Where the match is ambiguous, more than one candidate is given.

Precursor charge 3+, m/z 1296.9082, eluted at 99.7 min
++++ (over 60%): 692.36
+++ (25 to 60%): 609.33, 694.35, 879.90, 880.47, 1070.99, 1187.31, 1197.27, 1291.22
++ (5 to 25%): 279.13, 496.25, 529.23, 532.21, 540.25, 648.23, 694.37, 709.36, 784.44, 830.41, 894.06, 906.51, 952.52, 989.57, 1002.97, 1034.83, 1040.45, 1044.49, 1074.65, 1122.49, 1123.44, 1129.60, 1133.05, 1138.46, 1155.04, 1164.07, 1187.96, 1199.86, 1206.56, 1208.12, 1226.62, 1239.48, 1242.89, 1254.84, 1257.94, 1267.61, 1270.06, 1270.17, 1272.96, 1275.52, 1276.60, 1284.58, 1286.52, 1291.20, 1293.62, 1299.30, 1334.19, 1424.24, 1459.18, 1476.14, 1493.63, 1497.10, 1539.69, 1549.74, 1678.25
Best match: YQEDTC[+71.0371]YGDAGSAFAVHDLEEDTWYATGILSFDK (toss-up)
Matched peaks: y4 496.25, y5 609.33, y8 880.47, y28 2+ 1539.69, y32 3+ 1199.86, y12-H2O 2+ 692.36, b23-NH3 2+ 1286.52, parent-NH3 3+ 1291.22

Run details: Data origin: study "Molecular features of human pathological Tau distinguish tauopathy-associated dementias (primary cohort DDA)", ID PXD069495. Source organism: Homo sapiens. Sample conditions: material: cerebral cortex; clinical group: chronic traumatic encephalopathy; extract: sarkosyl-insoluble fraction. The sample was digested using trypsin. MS/MS acquired on timsTOF Pro.